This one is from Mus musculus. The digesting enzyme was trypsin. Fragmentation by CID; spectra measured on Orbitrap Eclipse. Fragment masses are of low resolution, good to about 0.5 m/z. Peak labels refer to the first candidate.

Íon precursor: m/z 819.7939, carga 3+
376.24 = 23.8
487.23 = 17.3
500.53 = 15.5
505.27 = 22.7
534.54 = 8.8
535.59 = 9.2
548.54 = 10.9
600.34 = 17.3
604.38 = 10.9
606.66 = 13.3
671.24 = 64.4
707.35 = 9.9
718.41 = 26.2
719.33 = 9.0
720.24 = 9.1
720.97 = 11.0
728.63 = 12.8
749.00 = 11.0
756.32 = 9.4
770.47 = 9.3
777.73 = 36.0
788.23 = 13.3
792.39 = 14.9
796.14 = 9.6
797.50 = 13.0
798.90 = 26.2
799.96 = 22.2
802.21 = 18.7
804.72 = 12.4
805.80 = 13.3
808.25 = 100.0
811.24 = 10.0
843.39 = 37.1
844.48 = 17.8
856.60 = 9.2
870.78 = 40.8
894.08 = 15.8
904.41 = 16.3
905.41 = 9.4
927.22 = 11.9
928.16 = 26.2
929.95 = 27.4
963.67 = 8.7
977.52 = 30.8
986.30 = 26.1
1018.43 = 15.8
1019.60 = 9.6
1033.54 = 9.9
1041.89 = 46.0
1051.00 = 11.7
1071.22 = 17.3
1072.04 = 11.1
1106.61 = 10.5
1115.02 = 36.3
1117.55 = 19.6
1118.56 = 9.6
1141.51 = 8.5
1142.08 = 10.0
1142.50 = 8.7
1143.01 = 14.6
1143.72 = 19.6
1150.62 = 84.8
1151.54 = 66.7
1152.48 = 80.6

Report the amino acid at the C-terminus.
Lysine, symbol K.

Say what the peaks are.
808.25 → y(12)++
671.24 → b(11)++ or b(5)+
1041.89 → b(18)++
870.78 → b(15)++
843.39 → b(7)+
777.73 → b(13)++
977.52 → b(17)++
929.95 → y(15)++
718.41 → y(4)+
986.30 → y(16)++
376.24 → y(1)+
505.27 → y(2)+
1117.55 → y(8)+
844.48 → b(7)+ 13C
487.23 → b(3)+
1071.22 → y(18)++
600.34 → b(4)+
904.41 → y(6)+
1018.43 → y(7)+
894.08 → y(14)++
604.38 → y(3)+
1019.60 → y(7)+ 13C
1118.56 → y(8)+ 13C
905.41 → y(6)+ 13C
719.33 → y(4)+ 13C

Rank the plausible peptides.
(tmt)-SGLLAGDRLVEVNGENVEK(tmt) (very high, 99%)

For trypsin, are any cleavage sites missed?
1 altogether: after R8.

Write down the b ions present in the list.
b3, b4, b7, b13, b15, b17 and b18.

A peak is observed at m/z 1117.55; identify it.
The m/z 1117.55 peak is y(8)+, meaning the last 8 residues (VNGENVEK), charge 1+.